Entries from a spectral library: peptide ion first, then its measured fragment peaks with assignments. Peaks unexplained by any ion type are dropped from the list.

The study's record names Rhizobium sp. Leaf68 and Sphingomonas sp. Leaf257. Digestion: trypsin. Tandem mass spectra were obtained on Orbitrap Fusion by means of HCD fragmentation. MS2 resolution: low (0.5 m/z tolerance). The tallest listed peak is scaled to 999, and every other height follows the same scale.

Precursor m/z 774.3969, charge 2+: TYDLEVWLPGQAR
1056.58 (34) y9 13C
1055.61 (98) y9
927.54 (76) y8 13C
926.58 (278) y8
907.56 (43) b7
828.46 (160) y7 13C
827.45 (682) y7
721.42 (52) b6
703.37 (34) b6-H2O
641.43 (415) y6
622.25 (84) b5
605.34 (23) b5-H2O 13C
604.33 (102) b5-H2O
529.32 (117) y5 13C
528.32 (999) y5
511.33 (69) y5-NH3
494.24 (23) b4 13C
493.25 (52) b4
475.28 (46) b4-H2O
465.21 (46) a4
431.22 (37) y4
381.23 (50) b3 13C
380.20 (408) b3
362.13 (47) b3-H2O
265.11 (80) b2
247.11 (31) b2-H2O
246.17 (23) y2
237.06 (253) a2
175.13 (54) y1
159.09 (31) immonium W
136.09 (40) immonium Y
Match confidence: 0.99

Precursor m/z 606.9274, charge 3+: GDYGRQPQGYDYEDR
918.35 (56) y7 13C
917.43 (176) y7
903.27 (29) b8 13C
902.38 (59) b8
860.28 (49) y6
742.46 (999) y12++
713.94 (38) y11++
697.27 (187) y5
678.34 (27) b6 13C
677.31 (122) b6
659.33 (43) b6-H2O
583.20 (58) y4 13C
582.28 (231) y4
549.31 (75) b5
531.26 (30) b5-H2O
419.24 (41) y3
336.06 (47) b3
308.09 (411) a3
290.11 (125) y2
175.14 (102) y1
136.07 (333) immonium Y
Match confidence: 0.99